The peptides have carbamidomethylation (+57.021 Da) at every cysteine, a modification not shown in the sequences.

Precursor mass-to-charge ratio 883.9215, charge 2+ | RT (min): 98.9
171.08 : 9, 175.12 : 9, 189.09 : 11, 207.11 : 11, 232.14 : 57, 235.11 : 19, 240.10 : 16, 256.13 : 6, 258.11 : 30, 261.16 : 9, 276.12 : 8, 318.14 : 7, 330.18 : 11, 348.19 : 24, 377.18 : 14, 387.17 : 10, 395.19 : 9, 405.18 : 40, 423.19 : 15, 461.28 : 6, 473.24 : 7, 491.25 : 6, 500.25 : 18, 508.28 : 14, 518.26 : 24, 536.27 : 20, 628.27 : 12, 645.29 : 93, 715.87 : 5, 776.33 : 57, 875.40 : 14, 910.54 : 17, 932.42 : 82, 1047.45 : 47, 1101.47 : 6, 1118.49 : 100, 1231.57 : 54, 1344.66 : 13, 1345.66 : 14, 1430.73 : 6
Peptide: STSFLIADGVMPSNDGR 0.99
Molecular formula: C74H119N21O27S
Precursor error: -1.2 ppm
Explained intensity: 88%
Backbone bonds with an ion: 12 of 16
Source protein: Alanine--tRNA ligase (alaS, Q5LRU1)
Location: 281-297
Observed mass: 1765.828 Da
Residues the ladder does not order: S1-T2, P12-D15
Assigned peaks: {"1118.49": "y(11)", "645.29": "y(6)", "932.42": "y(9)", "776.33": "y(7)", "232.14": "y(2)", "1231.57": "y(12)", "1047.45": "y(10)", "405.18": "b(4)-H2O", "258.11": "b(3)-H2O", "348.19": "int(SFL)", "518.26": "b(5)-H2O", "536.27": "b(5)", "235.11": "int(SF)", "423.19": "b(4)", "1345.66": "y(13) isotope", "508.28": "a(5)", "875.40": "y(8)", "1344.66": "y(13)", "628.27": "y(6)-NH3", "330.18": "int(SFL-H2O)", "207.11": "int(SF-CO)", "189.09": "b(2)", "171.08": "b(2)-H2O", "261.16": "int(FL)", "175.12": "y(1)", "395.19": "a(4)", "276.12": "b(3)", "1101.47": "y(11)-NH3", "461.28": "int(SFLI)"}

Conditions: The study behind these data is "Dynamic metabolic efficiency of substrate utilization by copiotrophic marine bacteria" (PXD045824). Species in the dataset: Alteromonas macleodii and Ruegeria pomeroyi DSS-3. The sample: strain: DSS-3; material: cells; medium: acetate. Proteolytic enzyme: trypsin. Spectra from Orbitrap Fusion.